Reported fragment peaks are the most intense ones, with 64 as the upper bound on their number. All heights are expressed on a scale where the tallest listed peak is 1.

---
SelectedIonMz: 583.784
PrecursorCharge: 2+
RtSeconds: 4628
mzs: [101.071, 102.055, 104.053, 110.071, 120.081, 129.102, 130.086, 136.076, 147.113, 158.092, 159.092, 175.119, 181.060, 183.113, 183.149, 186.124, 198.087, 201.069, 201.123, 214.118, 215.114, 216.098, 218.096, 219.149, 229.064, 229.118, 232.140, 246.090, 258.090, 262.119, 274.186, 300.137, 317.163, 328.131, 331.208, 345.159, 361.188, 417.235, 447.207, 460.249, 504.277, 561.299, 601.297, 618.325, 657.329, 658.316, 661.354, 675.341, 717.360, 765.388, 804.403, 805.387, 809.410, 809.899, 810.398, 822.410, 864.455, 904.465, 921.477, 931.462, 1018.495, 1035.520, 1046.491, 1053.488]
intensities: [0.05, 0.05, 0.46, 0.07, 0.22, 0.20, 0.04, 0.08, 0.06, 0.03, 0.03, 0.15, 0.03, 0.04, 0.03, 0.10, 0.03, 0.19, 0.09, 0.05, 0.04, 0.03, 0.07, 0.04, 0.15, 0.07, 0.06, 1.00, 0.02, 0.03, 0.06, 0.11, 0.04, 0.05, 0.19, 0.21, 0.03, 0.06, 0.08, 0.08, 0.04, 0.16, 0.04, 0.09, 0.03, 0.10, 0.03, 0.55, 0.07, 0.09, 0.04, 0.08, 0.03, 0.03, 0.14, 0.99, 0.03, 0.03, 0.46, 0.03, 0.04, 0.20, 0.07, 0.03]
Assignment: MNVFNTE[+57.0215]VR
Posterior probability: 0.70
Fragment ions:
246.090: b2
822.410: y6
675.341: y5
921.477: y7
104.053: immonium M
120.081: immonium F
345.159: b3
1035.520: y8
561.299: y4
229.064: b2-NH3
175.119: y1
186.124: int. NV-CO
658.316: y5-NH3
460.249: y3
805.387: y6-NH3
218.096: a2
274.186: y2
214.118: int. NV
328.131: b3-NH3
804.403: y6-H2O
317.163: a3
1018.495: y8-NH3
198.087: int. NT-H2O
657.329: y5-H2O
361.188: int. NVF
158.092: y1-NH3
216.098: int. NT
262.119: int. FN

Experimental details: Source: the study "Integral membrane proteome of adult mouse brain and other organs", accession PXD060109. The material is from Mus musculus. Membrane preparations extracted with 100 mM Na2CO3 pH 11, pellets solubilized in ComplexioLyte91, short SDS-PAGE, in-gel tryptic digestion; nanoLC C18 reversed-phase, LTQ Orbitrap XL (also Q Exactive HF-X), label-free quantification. Cleaved with trypsin.